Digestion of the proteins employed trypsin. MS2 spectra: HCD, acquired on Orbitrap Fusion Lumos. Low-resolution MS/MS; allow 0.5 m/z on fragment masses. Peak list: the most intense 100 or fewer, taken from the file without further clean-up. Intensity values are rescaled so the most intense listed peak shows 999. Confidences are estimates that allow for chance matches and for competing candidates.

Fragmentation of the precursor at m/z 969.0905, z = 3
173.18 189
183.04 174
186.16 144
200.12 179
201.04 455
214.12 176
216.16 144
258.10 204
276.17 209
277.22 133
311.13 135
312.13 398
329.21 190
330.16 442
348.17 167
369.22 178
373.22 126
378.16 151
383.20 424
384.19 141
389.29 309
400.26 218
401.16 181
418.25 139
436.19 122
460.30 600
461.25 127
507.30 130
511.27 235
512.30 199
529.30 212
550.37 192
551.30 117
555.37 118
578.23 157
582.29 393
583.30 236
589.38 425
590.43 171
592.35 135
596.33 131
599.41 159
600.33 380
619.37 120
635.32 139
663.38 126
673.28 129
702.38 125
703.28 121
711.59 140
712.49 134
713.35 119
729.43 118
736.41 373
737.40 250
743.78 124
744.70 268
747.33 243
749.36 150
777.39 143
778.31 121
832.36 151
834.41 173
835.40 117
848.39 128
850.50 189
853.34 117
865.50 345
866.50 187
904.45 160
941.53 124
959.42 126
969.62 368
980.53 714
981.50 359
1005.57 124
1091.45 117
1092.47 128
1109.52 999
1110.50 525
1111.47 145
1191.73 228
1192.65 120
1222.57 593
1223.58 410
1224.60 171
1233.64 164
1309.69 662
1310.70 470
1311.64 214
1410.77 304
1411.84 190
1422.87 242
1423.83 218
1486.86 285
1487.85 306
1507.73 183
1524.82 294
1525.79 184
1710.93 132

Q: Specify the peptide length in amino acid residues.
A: Peptide length = 26 residues.

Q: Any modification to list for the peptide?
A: Yes, it is modified: oxidation on M10.

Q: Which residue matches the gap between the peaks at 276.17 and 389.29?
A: Measured gap 113.12 versus residue mass 113.08: a match to leucine or isoleucine (L/I).

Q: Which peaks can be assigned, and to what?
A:
1109.52: y9
980.53: y8
1309.69: y11
460.30: y4
1222.57: y10
1110.50: y9 13C
1310.70: y11 13C
201.04: b2
330.16: b3
589.38: y5
383.20: b4-18
312.13: b3-18
582.29: b6-18
600.33: b6
736.41: y6
981.50: y8 13C
865.50: y7
389.29: y3
1410.77: y12
1524.82: y13
747.33: b7
511.27: b5-18
529.30: b5
276.17: y2
1411.84: y12 13C
173.18: a2
866.50: y7 13C
1525.79: y13 13C
1507.73: y13-17
590.43: y5 13C
384.19: b4-18 13C
1710.93: y15
848.39: b8
461.25: y4 13C
373.22: a4
959.42: b9-18
729.43: b7-18
555.37: y9^2

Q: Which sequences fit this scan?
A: EAEAQAFTEM(ox)AGENTSLEDEFEALEK
Conf.: near certain

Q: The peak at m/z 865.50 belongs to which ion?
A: The peak at m/z 865.50 is assigned to y7, which represents the last 7 residues (EFEALEK), charge 1+.

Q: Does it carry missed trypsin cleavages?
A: Count: 0.

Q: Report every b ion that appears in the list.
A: b2, b3, b5, b6, b7 and b8.